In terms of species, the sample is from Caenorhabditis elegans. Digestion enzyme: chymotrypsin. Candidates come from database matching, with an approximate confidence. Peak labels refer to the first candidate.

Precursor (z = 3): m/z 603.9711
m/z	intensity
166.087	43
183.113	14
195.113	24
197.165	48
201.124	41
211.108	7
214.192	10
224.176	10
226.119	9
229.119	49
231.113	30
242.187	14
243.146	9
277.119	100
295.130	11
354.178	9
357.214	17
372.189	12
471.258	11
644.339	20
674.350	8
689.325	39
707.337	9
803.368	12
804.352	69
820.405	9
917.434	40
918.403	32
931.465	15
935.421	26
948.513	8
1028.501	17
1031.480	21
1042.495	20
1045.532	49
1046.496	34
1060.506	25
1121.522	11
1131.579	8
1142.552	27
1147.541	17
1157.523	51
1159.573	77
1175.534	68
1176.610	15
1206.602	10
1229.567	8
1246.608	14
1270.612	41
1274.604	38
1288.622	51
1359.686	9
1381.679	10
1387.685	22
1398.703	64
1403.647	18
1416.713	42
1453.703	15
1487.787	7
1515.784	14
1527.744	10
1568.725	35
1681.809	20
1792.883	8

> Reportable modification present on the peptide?
No, none.

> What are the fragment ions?
  166.087 y1
  295.130 y2
  1453.703 y13
  1568.725 y14
  1681.809 y15
  242.187 b2
  357.214 b3
  1045.532 b10
  1159.573 b11
  644.339 b12++
  1416.713 b13
  1515.784 b14
  277.119 y2-H2O
  1147.541 y10-NH3
  224.176 b2-H2O
  1028.501 b10-NH3
  1142.552 b11-NH3
  1398.703 b13-H2O
  214.192 a2
  1131.579 a11
  1487.787 a14
  354.178 int(NKE-H2O)
  372.189 int(NKE)
  471.258 int(NKEV)

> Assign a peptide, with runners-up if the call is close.
1. KIDSTTRAGDNKEVEF [firm, 99%]

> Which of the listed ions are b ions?
b2, b3, b10, b11, b12, b13 and b14.

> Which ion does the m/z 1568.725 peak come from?
At m/z 1568.725: y14, corresponding to the last 14 residues (DSTTRAGDNKEVEF), charge 1+.